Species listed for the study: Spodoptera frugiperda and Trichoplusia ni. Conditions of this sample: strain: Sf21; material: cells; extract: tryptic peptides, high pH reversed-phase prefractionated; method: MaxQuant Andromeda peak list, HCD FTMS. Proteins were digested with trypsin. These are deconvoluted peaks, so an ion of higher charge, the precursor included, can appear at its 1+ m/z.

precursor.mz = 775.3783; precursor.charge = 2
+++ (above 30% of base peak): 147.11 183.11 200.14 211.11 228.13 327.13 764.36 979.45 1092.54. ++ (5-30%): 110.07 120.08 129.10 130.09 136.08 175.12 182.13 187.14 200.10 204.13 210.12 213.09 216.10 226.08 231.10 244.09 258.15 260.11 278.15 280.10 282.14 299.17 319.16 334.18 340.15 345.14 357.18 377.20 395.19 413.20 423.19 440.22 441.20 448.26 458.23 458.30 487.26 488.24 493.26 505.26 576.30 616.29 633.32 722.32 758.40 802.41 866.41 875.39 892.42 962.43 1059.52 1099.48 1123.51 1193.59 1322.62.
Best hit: LNETISQMQQTEK [99%]
Precursor mass error: -2.1 ppm
Intensity explained: 66%
Precursor neutral mass: 1548.742 Da
Peak annotations: 129.10 -> y1-H2O, 130.09 -> y1-NH3, 147.11 -> y1, 200.14 -> a2, 210.12 -> b2-H2O, 211.11 -> b2-NH3, 213.09 -> internal ET-H2O, 216.10 -> internal SQ, 226.08 -> internal NE-H2O, 228.13 -> b2, 231.10 -> internal ET, 244.09 -> internal NE, 258.15 -> y2-H2O, 260.11 -> internal QM, 327.13 -> internal NET-H2O, 340.15 -> b3-NH3, 345.14 -> internal NET, 357.18 -> b3, 377.20 -> y3, 440.22 -> b4-H2O, 441.20 -> b4-NH3, 458.23 -> b4, 487.26 -> y4-H2O, 488.24 -> y4-NH3, 505.26 -> y4, 616.29 -> y5-NH3, 633.32 -> y5, 764.36 -> y6, 875.39 -> y7-NH3, 892.42 -> y7, 962.43 -> y8-NH3, 979.45 -> y8, 1092.54 -> y9, 1193.59 -> y10, 1322.62 -> y11